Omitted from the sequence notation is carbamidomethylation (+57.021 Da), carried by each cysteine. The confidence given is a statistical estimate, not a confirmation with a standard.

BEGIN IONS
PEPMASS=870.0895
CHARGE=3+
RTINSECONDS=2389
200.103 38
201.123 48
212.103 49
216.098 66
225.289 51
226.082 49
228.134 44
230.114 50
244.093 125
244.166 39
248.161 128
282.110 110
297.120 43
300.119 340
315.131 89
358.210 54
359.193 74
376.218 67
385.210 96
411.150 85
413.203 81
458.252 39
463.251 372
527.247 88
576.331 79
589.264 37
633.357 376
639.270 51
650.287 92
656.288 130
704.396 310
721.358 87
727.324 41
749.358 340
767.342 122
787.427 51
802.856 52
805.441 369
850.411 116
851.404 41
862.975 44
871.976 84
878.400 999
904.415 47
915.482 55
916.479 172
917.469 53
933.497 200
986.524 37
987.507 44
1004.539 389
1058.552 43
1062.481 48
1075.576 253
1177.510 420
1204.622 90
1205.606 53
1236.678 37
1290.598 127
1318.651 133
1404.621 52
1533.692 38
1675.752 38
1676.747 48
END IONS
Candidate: TGRDGYVEPSDINEAAQTAGLSQTK
Match confidence: near certain, 99%
Mods: none
Formula: C108H174N32O43
Monoisotopic mass: 2607.2413 Da
Mass error: +2.1 ppm
Bond coverage: 17 of 24
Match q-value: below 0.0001
From protein: DUF3052 domain-containing protein (OGH68_10710, A0ABY6I4L4)
Position in protein: 98-122
Species: Streptomyces peucetius
Precursor neutral mass: 2607.247 Da
Order taken from the database: T1-Y6, P9-S10, T24-K25
Fragment assignments:
b8 878.400
b11 1177.510
y10 1004.539
y6 633.357
y4 463.251
y8 805.441
internal PSD 300.119
b7 749.358
y7 704.396
y11 1075.576
y9 933.497
y9-NH3 916.479
y13 1318.651
internal PSDINE 656.288
y2 248.161
b12 1290.598
internal NE 244.093
b14²⁺ 767.342
a8 850.411
internal PSD-H2O 282.110
b6 650.287
y12 1204.622
internal NEA 315.131
internal PSDIN 527.247
a7 721.358
internal VEPS 413.203
y5 576.331
y3-NH3 359.193
y3 376.218
internal SQ 216.098
y9-H2O 915.482
y3-H2O 358.210
b15²⁺ 802.856
b13 1404.621
y8-H2O 787.427
internal QT 230.114
internal QT-H2O 212.103
internal NE-H2O 226.082
internal LS 201.123
b10 1062.481
b16 13C 1676.747
y10-NH3 987.507
internal IN 228.134
internal NEA-H2O 297.120
y11-NH3 1058.552
y9-H2O²⁺ 458.252
b16 1675.752
internal AQ 200.103
b14 1533.692
y10-H2O 986.524
b11²⁺ 589.264

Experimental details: The sample was prepared from Streptomyces peucetius subsp. caesius. The enzyme used for digestion was trypsin. Instrument: Q Exactive HF (fragmentation by HCD).